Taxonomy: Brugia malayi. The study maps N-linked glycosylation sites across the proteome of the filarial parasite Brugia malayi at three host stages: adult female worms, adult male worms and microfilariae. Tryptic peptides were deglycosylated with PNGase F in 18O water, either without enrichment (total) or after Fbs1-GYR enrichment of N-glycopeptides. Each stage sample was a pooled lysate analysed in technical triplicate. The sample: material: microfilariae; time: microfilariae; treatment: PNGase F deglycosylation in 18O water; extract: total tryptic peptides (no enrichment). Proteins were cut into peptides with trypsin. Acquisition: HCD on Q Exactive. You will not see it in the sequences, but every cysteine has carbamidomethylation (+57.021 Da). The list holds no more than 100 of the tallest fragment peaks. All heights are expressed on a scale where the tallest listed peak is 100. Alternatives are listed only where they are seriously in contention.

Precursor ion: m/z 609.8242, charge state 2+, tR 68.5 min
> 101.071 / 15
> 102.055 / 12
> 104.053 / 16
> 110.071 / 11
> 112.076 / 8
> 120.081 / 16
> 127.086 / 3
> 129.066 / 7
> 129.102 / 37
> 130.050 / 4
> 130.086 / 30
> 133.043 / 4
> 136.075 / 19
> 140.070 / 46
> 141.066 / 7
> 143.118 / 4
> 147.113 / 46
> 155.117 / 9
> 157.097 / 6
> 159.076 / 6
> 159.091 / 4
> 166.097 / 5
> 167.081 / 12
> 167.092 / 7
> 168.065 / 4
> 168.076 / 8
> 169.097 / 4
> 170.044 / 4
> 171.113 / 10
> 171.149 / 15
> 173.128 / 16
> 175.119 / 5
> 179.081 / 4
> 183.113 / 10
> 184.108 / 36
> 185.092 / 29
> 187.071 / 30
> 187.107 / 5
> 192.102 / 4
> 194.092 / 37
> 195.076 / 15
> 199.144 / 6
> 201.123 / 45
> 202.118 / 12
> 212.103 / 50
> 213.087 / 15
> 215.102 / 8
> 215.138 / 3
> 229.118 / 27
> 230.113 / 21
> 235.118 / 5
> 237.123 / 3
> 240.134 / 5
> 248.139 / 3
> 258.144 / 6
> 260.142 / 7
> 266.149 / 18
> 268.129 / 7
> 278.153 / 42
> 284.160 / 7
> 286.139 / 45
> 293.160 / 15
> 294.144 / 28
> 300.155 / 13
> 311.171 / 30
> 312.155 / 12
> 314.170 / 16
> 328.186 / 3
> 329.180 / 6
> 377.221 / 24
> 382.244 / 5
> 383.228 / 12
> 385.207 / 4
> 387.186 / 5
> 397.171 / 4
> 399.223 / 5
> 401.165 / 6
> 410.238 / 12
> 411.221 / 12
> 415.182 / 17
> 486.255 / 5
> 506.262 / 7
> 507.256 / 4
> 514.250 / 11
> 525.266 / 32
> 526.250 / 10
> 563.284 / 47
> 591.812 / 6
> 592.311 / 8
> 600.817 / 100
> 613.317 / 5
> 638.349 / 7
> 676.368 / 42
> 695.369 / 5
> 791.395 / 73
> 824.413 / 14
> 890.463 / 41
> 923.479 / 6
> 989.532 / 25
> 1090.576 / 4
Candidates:
  QTVVDIGEVMK - 0.99
Modifications: none; Calculated mass: 1217.6326 Da; Intensity explained: 69%; Backbone bonds with an ion: 10 of 10; Taxon: Brugia malayi; Neutral mass: 1217.634 Da; Residues whose order the peaks leave open: none
Marked peaks: 101.07: a1; 102.06: imm E; 104.05: imm M; 129.10: y1-18; 130.09: y1-17; 143.12: int. IG-28; 147.11: y1; 159.08: int. GE-28; 171.11: int. IG; 171.15: int. VV-28; 173.13: int. TV-28; 183.11: int. TV-18; 187.07: int. GE; 187.11: int. VD-28; 199.14: int. VV; 201.12: int. TV; 202.12: a2; 212.10: b2-18; 213.09: b2-17; 215.10: int. VD; 229.12: int. DI; 230.11: b2; 260.14: y2-18; 278.15: y2; 286.14: int. DIG; 300.16: int. IGE; 311.17: b3-18; 312.16: b3-17; 314.17: int. VVD; 328.19: int. VDI; 329.18: b3; 377.22: y3; 385.21: int. VDIG; 399.22: int. IGEV; 410.24: b4-18; 411.22: b4-17; 415.18: int. DIGE; 506.26: y4; 525.27: b5-18; 526.25: b5-17; 563.28: y5; 600.82: parent-18(2+); 638.35: b6-18; 676.37: y6; 695.37: b7-18; 791.40: y7; 824.41: b8-18; 890.46: y8; 923.48: b9-18; 989.53: y9; 1090.58: y10